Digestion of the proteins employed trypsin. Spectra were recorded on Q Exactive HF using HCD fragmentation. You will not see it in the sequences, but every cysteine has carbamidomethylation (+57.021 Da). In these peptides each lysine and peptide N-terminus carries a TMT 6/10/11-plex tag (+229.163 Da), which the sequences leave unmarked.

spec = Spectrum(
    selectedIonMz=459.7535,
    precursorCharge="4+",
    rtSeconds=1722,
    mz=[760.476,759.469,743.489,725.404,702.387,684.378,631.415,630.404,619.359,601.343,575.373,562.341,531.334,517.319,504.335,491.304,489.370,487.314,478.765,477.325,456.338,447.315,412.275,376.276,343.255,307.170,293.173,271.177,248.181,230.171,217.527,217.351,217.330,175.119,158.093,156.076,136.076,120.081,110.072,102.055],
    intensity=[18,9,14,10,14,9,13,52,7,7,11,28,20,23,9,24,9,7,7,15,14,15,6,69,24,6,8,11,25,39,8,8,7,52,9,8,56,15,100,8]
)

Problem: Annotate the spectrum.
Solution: 376.276 = y1 | 491.304 = y2 | 562.341 = y3 | 725.404 = y4 | 307.170 = b3^2 | 412.275 = b2-64 | 478.765 = b6-18^2 | 110.072 = immonium H | 120.081 = immonium F | 136.076 = immonium Y | 230.171 = intact tag

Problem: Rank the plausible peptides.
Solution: M(ox)VHFLTHYADK, probability 99%

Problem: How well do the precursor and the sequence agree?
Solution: The theoretical value, m/z 459.7524, yields a relative error of +2.4 ppm.

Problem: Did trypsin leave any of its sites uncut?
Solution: No missed cleavages.